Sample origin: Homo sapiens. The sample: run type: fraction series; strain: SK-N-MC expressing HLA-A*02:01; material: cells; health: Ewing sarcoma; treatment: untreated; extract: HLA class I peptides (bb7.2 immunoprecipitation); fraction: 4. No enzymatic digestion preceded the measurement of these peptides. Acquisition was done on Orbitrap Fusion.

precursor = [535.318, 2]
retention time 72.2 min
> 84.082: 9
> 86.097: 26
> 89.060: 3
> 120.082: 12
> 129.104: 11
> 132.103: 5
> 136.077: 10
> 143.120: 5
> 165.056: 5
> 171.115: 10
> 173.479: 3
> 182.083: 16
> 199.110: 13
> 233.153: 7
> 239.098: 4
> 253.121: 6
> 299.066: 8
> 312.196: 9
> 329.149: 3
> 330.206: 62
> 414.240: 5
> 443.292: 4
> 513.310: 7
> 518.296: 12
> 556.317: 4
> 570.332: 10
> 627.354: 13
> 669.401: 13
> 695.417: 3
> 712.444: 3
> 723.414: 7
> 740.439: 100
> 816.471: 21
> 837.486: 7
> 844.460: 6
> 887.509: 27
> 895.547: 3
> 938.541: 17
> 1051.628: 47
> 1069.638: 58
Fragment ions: 132.103 y1 +L | 233.153 y2 +T | 330.206 y3 +P | 443.292 y4 +I | 171.115 b2 +GL | 414.240 b4 +KD | 513.310 b5 +V | 627.354 b6 +N | 740.439 b7 +I | 837.486 b8 +P | 938.541 b9 +T | 312.196 y3-H2O | 723.414 b7-NH3 | 143.120 a2 | 712.444 a7 | 1069.638 precursor | 199.110 internal PT | 329.149 internal DVN | 84.082 immonium K-NH3 | 86.097 immonium L/I
Interpretation: GLKDVNIPTL, almost certain
PTMs: none
Chemical formula: C48H84N12O15
Matched intensity: 62%
Protein match: Disks large-associated protein 5 (DLGAP5, Q15398)
Observed mass: 1068.621 Da
Stretches of unproven order: G1-L2, K3-D4
Likely also present: KLADQIFAY, 2+, precursor 534.79. Ions: 182.083 y1 | 253.121 y2 | 556.317 b5 | 669.401 b6 | 816.471 b7 | 887.509 b8